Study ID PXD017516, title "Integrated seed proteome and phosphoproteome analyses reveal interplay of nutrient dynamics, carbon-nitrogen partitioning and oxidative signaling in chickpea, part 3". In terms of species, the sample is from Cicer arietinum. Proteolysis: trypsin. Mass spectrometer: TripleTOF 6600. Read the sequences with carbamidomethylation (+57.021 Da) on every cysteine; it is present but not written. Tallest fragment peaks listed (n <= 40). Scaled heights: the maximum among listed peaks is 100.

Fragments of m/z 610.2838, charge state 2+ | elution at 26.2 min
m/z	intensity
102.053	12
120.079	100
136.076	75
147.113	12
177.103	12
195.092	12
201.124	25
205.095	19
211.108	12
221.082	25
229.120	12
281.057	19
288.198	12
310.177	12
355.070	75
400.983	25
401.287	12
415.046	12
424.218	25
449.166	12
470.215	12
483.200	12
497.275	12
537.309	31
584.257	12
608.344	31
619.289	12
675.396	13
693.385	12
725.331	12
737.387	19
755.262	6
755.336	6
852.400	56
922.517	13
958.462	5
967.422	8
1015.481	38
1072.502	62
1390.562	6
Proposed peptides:
1. FGYDEAINYK 0.99
PTMs: none; Molecular formula: C57H78N12O18; Calculated mass: 1218.5557 Da; Bond coverage: 9 of 9; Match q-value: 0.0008; Order not shown by the fragments: none
Interpreted peaks:
* 120.079 = imm F
* 136.076 = imm Y
* 147.113 = y1
* 177.103 = a2
* 205.095 = b2
* 310.177 = y2
* 424.218 = y3
* 537.309 = y4
* 608.344 = y5
* 737.387 = y6
* 852.400 = y7
* 1015.481 = y8
* 1072.502 = y9